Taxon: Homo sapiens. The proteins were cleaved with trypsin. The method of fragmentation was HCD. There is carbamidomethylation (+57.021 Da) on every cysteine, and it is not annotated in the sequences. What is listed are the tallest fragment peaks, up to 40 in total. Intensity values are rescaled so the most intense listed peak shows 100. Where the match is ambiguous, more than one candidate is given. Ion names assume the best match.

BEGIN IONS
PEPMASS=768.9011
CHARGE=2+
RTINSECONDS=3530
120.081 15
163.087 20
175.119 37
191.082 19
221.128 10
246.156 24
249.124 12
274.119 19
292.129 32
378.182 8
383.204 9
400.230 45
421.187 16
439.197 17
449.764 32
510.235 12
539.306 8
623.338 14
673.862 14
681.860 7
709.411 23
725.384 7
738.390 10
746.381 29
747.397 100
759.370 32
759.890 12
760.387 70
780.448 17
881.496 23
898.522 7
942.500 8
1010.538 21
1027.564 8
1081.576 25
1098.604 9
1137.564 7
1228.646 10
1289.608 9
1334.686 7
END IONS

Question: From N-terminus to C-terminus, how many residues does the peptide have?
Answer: Number of residues: 14.

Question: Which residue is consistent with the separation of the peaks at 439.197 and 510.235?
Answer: The gap comes to 71.038. The residue that fits is alanine (A), residue mass 71.037.

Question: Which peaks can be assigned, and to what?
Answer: 175.119 y1 +R, 246.156 y2 +A, 400.230 y4 +PG, 898.522 y9, 449.764 y9++, 1027.564 y10 +E, 1098.604 y11 +A, 623.338 y12++ +F, 673.862 y13++ +T, 191.082 b1 +[Carbamyl]-F, 292.129 b2 +T, 439.197 b3 +F, 510.235 b4 +A, 1137.564 b10, 383.204 y4-NH3, 539.306 y5-NH3, 709.411 y7-NH3, 780.448 y8-NH3, 881.496 y9-NH3, 1010.538 y10-NH3, 1081.576 y11-NH3, 1228.646 y12-NH3, 274.119 b2-H2O, 421.187 b3-H2O, 163.087 a1, 759.890 parent-H2O++, 760.387 parent-NH3++, 221.128 internal TF-CO, 249.124 internal TF, 120.081 immonium F

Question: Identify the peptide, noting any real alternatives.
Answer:
* [Carbamyl]-FTFAETAGLRPGAR, confident, 99%

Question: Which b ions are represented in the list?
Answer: b1, b2, b3, b4 and b10.